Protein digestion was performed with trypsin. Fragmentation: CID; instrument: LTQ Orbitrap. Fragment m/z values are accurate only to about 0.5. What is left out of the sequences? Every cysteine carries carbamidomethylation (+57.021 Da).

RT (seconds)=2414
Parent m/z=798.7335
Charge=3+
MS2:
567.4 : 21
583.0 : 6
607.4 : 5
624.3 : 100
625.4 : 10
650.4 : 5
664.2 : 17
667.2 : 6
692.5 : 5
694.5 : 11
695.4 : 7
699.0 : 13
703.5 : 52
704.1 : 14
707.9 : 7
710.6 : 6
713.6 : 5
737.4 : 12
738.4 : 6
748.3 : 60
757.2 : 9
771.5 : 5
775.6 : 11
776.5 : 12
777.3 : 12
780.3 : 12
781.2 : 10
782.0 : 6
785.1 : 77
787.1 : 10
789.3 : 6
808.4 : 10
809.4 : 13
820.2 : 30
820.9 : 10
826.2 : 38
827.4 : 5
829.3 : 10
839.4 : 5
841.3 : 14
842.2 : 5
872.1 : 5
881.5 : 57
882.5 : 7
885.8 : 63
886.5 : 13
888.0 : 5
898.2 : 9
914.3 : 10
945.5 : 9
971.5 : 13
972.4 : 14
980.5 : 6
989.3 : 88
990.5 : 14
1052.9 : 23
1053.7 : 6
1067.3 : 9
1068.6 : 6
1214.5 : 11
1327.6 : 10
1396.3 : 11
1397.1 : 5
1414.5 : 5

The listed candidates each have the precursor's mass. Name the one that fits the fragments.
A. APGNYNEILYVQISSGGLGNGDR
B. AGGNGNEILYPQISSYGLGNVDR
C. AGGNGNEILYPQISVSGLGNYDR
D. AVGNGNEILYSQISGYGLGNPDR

AGGNGNEILYPQISVSGLGNYDR, listed as C.

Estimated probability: 99%
Assignments: 567.4 is y4; 624.3 is y5; 625.4 is y5 isotope; 664.2 is b13 2+; 694.5 is y13-H2O 2+; 699.0 is b14-H2O 2+; 703.5 is y13 2+; 707.9 is b14 2+; 737.4 is y6; 738.4 is y6 isotope; 748.3 is b15-H2O 2+; 777.3 is y7-NH3; 785.1 is y14 2+; 808.4 is b9-H2O; 809.4 is b9-NH3; 826.2 is b9; 827.4 is b9 isotope; 829.3 is b17 2+; 841.3 is y15 2+; 881.5 is y8; 882.5 is y8 isotope; 885.8 is b18 2+; 898.2 is y16 2+; 971.5 is b20 2+ or b10-H2O; 972.4 is b10-NH3; 980.5 is y9; 989.3 is b10; 990.5 is b10 isotope; 1052.9 is b21 2+; 1067.3 is y10; 1214.5 is b12; 1327.6 is b13